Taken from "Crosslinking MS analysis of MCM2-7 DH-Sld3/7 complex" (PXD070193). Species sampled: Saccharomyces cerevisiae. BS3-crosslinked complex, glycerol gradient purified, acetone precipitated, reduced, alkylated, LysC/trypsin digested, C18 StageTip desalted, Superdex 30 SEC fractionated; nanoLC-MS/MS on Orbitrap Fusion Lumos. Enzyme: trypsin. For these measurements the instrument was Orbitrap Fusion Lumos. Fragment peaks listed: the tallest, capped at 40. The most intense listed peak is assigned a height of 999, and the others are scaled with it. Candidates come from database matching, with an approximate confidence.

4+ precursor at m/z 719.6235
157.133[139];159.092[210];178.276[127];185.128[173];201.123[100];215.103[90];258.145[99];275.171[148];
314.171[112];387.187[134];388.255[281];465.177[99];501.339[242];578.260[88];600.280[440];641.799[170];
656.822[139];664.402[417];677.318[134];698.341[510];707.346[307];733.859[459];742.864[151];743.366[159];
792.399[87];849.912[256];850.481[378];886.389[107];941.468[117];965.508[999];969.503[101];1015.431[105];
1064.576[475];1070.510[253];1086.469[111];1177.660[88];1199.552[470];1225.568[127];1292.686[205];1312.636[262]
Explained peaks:
275.17	y2
388.26	y3
501.34	y4
664.40	y5
850.48	y6
965.51	y7
1064.58	y8
1177.66	y9
1292.69	y10
185.13	b2
314.17	b3
941.47	b9
1070.51	b10
1199.55	b11
600.28	b11++
1312.64	b12
656.82	b12++
707.35	b13++
742.86	b14++
792.40	b15++
849.91	b16++
258.15	y2-NH3
698.34	b13-H2O++
733.86	b14-H2O++
157.13	a2
215.10	VD internal
387.19	TAVD internal
465.18	DWY internal
578.26	DWYL internal
159.09	Imm-W
743.37	b14++ isotope
ID: IAEVDREGAEELTAVDIVDWYLLQK, near certain
Formula: C129H203N31O43 | Calculated mass: 2874.4651 Da | Precursor mass error: -0.1 ppm | Matched intensity: 88% | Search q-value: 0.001 | Order not fixed by the main ion series: I1-A2, V4-A9, Q24-K25